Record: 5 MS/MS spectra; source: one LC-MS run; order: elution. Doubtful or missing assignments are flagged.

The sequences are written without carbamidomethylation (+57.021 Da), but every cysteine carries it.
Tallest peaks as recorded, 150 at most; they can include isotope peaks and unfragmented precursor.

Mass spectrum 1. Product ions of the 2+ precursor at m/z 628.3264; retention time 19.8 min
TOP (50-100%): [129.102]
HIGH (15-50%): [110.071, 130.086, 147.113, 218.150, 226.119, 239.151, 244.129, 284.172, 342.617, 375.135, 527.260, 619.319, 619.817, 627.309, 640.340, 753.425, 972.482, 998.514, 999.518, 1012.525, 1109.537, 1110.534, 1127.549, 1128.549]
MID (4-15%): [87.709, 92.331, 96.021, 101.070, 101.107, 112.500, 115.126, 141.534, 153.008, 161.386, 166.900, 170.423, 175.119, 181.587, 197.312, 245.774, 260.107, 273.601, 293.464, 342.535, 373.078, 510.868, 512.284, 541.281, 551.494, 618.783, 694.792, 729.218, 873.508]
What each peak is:
m/z 147.11: y1 +K
m/z 284.17: y2 +H
m/z 527.26: y4 +NE
m/z 640.34: y5 +L
m/z 753.43: y6 +I
m/z 1012.53: y8 +CV
m/z 1127.55: y9 +D
m/z 244.13: b2 +KD
m/z 972.48: b8
m/z 1109.54: b9 +H
m/z 129.10: y1-H2O
m/z 130.09: y1-NH3
m/z 226.12: b2-H2O
m/z 101.11: a1
m/z 619.32: parent-H2O++
m/z 619.82: parent-NH3++
m/z 260.11: CV internal
m/z 375.14: DCV internal
m/z 110.07: H immonium
m/z 1110.53: b9 iso1
m/z 1128.55: y9 iso1
Interpretation: KDCVILNEHK - 99%
Monoisotopic mass: 1254.6391 Da | Bond coverage: 7 of 9 | Residues the ladder does not order: C3-V4, N7-E8

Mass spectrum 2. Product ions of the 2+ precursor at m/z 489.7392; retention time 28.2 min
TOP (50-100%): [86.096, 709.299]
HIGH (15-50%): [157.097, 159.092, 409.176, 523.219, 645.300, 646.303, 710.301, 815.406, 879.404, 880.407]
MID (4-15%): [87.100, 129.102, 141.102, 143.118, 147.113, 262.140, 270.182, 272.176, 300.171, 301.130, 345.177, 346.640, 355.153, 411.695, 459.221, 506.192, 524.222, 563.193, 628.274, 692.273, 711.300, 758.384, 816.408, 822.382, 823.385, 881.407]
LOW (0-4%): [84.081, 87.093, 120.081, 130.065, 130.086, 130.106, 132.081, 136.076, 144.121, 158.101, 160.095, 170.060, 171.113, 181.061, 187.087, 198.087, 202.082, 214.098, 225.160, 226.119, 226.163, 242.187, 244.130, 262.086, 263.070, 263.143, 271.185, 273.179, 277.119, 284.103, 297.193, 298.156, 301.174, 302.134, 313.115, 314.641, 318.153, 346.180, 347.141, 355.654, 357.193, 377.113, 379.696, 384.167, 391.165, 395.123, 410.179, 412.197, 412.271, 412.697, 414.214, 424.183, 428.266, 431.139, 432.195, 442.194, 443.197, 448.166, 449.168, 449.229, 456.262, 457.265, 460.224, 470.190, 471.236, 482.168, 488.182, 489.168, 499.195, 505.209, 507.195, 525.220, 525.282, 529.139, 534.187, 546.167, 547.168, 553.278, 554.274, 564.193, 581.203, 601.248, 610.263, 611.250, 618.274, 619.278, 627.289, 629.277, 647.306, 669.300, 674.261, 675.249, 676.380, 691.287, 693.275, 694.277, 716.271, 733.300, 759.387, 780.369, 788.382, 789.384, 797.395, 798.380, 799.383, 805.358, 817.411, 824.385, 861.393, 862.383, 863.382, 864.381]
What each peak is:
m/z 147.11: y1 +K
m/z 262.14: y2 +D
m/z 409.18: y3 +M(ox)
m/z 523.22: y4 +N
m/z 709.30: y5 +W
m/z 355.15: y5++
m/z 822.38: y6 +I
m/z 411.70: y6++
m/z 879.40: y7 +G
m/z 157.10: b2 +VG
m/z 270.18: b3 +I
m/z 456.26: b4 +W
m/z 130.09: y1-NH3
m/z 244.13: y2-H2O
m/z 345.18: y3-CH4SO
m/z 391.17: y3-H2O
m/z 459.22: y4-CH4SO
m/z 505.21: y4-H2O
m/z 506.19: y4-NH3
m/z 645.30: y5-CH4SO
m/z 691.29: y5-H2O
m/z 692.27: y5-NH3
m/z 346.64: y5-NH3++
m/z 758.38: y6-CH4SO
m/z 805.36: y6-NH3
m/z 379.70: y6-CH4SO++
m/z 815.41: y7-CH4SO
m/z 861.39: y7-H2O
m/z 862.38: y7-NH3
m/z 553.28: b5-NH3
m/z 129.10: a2
m/z 242.19: a3
m/z 428.27: a4
m/z 143.12: GI-CO internal
m/z 171.11: GI internal
m/z 262.09: NM(ox) internal
m/z 263.07: M(ox)D internal
m/z 272.18: IW-CO internal
m/z 300.17: IW internal
m/z 301.13: WN internal
m/z 357.19: GIW internal
m/z 377.11: NM(ox)D internal
m/z 414.21: IWN internal
m/z 448.17: WNM(ox) internal
m/z 471.24: GIWN internal
m/z 563.19: WNM(ox)D internal
m/z 84.08: K-NH3 immonium
m/z 86.10: L/I immonium
m/z 159.09: W immonium
m/z 87.10: L/I immonium iso1
m/z 130.11: a2 iso1
m/z 144.12: GI-CO internal iso1
m/z 158.10: b2 iso1
m/z 160.10: W immonium iso1
m/z 263.14: y2 iso1
m/z 271.19: b3 iso1
m/z 273.18: IW-CO internal iso1
m/z 301.17: IW internal iso1
m/z 302.13: WN internal iso1
m/z 346.18: y3-CH4SO iso1
m/z 347.14: y5-NH3++ iso1
m/z 355.65: y5++ iso1
m/z 410.18: y3 iso1
m/z 412.20: y6++ iso1
m/z 412.70: y6++ iso2
m/z 449.17: WNM(ox) internal iso1
m/z 457.27: b4 iso1
m/z 460.22: y4-CH4SO iso1
m/z 507.20: y4-NH3 iso1
m/z 524.22: y4 iso1
m/z 525.22: y4 iso2
m/z 564.19: WNM(ox)D internal iso1
m/z 646.30: y5-CH4SO iso1
m/z 647.31: y5-CH4SO iso2
m/z 693.28: y5-NH3 iso1
m/z 694.28: y5-NH3 iso2
m/z 710.30: y5 iso1
m/z 711.30: y5 iso2
m/z 759.39: y6-CH4SO iso1
m/z 816.41: y7-CH4SO iso1
m/z 817.41: y7-CH4SO iso2
m/z 823.39: y6 iso1
m/z 824.39: y6 iso2
m/z 863.38: y7-NH3 iso1
m/z 864.38: y7-NH3 iso2
m/z 880.41: y7 iso1
m/z 881.41: y7 iso2
Interpretation: VGIWNM(ox)DK - 99%
Monoisotopic mass: 977.4641 Da | Bond coverage: 7 of 7 | Residues the ladder does not order: none

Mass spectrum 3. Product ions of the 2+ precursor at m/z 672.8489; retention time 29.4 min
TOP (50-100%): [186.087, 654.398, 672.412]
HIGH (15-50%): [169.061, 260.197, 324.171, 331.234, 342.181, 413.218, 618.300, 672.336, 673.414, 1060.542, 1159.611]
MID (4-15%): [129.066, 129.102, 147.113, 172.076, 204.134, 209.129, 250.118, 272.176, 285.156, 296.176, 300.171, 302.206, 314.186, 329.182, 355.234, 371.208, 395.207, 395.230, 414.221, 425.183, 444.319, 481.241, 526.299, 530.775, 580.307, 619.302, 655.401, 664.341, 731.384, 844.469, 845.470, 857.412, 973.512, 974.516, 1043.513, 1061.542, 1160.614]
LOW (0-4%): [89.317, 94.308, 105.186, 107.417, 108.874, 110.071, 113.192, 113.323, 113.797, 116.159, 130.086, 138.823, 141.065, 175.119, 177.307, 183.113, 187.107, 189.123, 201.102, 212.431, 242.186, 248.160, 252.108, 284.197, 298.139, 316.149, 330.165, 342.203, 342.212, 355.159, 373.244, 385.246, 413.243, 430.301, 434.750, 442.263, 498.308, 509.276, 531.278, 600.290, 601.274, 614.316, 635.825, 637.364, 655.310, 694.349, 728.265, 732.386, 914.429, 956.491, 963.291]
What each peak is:
m/z 147.11: y1 +K
m/z 204.13: y2 +G
m/z 481.24: y4 +NY
m/z 618.30: y5 +H
m/z 731.38: y6 +L
m/z 844.47: y7 +L
m/z 973.51: y8 +E
m/z 1060.54: y9 +S
m/z 530.78: y9++
m/z 1159.61: y10 +V
m/z 580.31: y10++
m/z 186.09: b2 +GQ
m/z 285.16: b3 +V
m/z 614.32: b6 +SEL
m/z 129.10: y1-H2O
m/z 130.09: y1-NH3
m/z 187.11: y2-NH3
m/z 601.27: y5-NH3
m/z 956.49: y8-NH3
m/z 1043.51: y9-NH3
m/z 635.83: y11-NH3++
m/z 169.06: b2-NH3
m/z 355.16: b4-NH3
m/z 664.34: parent-NH3++
m/z 298.14: VSE-H2O internal
m/z 316.15: VSE internal
m/z 330.17: SEL internal
m/z 110.07: H immonium
m/z 531.28: y9++ iso1
m/z 619.30: y5 iso1
m/z 732.39: y6 iso1
m/z 845.47: y7 iso1
m/z 974.52: y8 iso1
m/z 1061.54: y9 iso1
m/z 1160.61: y10 iso1
Interpretation: GQVSELLHNYGK - 99%
Monoisotopic mass: 1343.6834 Da | Bond coverage: 9 of 11 | Residues the ladder does not order: G1-Q2, N9-Y10

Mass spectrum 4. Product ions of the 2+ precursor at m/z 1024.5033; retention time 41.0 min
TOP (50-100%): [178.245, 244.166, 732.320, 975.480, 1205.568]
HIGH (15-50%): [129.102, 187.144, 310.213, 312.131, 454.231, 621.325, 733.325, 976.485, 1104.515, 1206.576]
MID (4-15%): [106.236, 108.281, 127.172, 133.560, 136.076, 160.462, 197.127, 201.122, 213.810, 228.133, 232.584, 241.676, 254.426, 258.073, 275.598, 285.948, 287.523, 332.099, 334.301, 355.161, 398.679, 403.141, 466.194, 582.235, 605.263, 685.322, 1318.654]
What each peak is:
m/z 244.17: y2 +PK
m/z 621.33: y5 +VYD
m/z 975.48: y9
m/z 1104.52: y10 +E
m/z 1205.57: y11 +T
m/z 1318.65: y12 +I
m/z 129.10: y1-H2O
m/z 197.13: b2-H2O
m/z 310.21: b3-H2O
m/z 187.14: a2
m/z 228.13: LN internal
m/z 355.16: PEGA internal
m/z 403.14: NGCA internal
m/z 454.23: PEGAV internal
m/z 136.08: Y immonium
m/z 976.49: y9 iso1
m/z 1206.58: y11 iso1
Interpretation: LTLNGCAITEPEGAVYDPK - 90%
Monoisotopic mass: 2046.9932 Da | Bond coverage: 6 of 18 | Residues the ladder does not order: L1-A7, P11-A14, V15-D17, P18-K19

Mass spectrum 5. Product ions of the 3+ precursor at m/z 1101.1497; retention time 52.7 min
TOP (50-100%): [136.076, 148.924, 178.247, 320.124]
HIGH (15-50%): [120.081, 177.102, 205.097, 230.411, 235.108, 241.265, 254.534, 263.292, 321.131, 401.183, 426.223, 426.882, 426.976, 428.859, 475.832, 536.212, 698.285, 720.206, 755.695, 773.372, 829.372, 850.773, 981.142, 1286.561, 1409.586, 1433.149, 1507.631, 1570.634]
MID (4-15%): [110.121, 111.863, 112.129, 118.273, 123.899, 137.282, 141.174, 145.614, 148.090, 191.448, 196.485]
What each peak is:
m/z 426.22: y3 +HNR
m/z 829.37: y7
m/z 1570.63: y13
m/z 205.10: b2 +GF
m/z 320.12: b3 +D
m/z 536.21: b5-H2O
m/z 177.10: a2
m/z 120.08: F immonium
m/z 136.08: Y immonium
m/z 321.13: b3 iso1
Interpretation: GFDFSIDFGYQLGGQVYDDNYAAAM(ox)NHNR - 60%

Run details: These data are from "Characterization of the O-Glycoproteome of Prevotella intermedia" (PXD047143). Derived from Prevotella intermedia ATCC 25611 = DSM 20706. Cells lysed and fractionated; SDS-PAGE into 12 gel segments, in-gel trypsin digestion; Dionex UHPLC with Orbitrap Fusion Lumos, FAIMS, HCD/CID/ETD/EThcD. Experimental condition: strain: ATCC 25611. Digestion of the proteins employed trypsin. What were the spectra measured on? Orbitrap Fusion Lumos.